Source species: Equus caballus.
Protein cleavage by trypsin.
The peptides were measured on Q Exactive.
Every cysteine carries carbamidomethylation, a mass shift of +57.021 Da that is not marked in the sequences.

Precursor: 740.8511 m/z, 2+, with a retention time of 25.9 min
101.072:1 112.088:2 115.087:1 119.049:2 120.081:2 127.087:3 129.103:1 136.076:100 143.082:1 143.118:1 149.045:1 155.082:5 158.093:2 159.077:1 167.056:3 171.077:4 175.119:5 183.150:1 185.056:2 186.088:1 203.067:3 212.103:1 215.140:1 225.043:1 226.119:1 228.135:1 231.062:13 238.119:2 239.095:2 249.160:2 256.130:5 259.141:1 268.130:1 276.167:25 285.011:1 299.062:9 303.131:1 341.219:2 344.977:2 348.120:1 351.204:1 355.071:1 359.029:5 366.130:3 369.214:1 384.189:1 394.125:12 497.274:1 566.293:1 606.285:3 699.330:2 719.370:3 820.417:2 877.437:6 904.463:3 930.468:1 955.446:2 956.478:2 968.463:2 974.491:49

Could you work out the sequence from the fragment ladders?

Precursor at m/z 740.8511 and 2+, hence neutral mass 1479.688 Da.

The y-ion series, read from the C-terminus, with a start of 19.018 (water plus a proton):
y1 175.119: +156.101 = R
y2 276.167: +101.048 = T
y(n) 606.285: +330.118 = residues not identified by this step
y(n) 719.370: +113.085 = L/I
y(n) 820.417: +101.047 = T
y(n) 877.437: +57.020 = G
y(n) 974.491: +97.054 = P
Delta (MH+ - last y): 506.20 = residues not identified by this step

Reading from the N-terminal end, the b series starts at a proton (1.007):
b2 231.062: +230.055 = a gap consistent with D + D
b3 394.125: +163.063 = Y

Joining the ladders at b 394.125 and y 974.491: 113.09 = L/I

From these steps alone: [230.055]YLPGTL[330.118]TR. Mass does not tell L from I, so L stands for either.

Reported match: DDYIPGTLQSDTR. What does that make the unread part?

Gap 230.055 -> DD (230.054)
Gap 330.118 -> QSD (330.118)
Its calculated mass is 1479.684 Da, and the precursor gives 1479.688.

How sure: 99%
Annotated peaks: 101.07 (imm Q), 112.09 (imm R-NH3), 127.09 (PG-CO internal), 136.08 (imm Y), 155.08 (PG internal), 158.09 (y1-NH3), 159.08 (GT internal), 175.12 (y1), 203.07 (a2), 215.14 (TL internal), 231.06 (b2), 238.12 (PGT-H2O internal), 256.13 (PGT internal), 259.14 (y2-NH3), 276.17 (y2), 366.13 (a3), 369.21 (IPGT internal), 394.13 (b3), 497.27 (PGTLQ internal), 606.29 (y5), 719.37 (y6), 820.42 (y7), 877.44 (y8), 956.48 (y9-H2O), 974.49 (y9)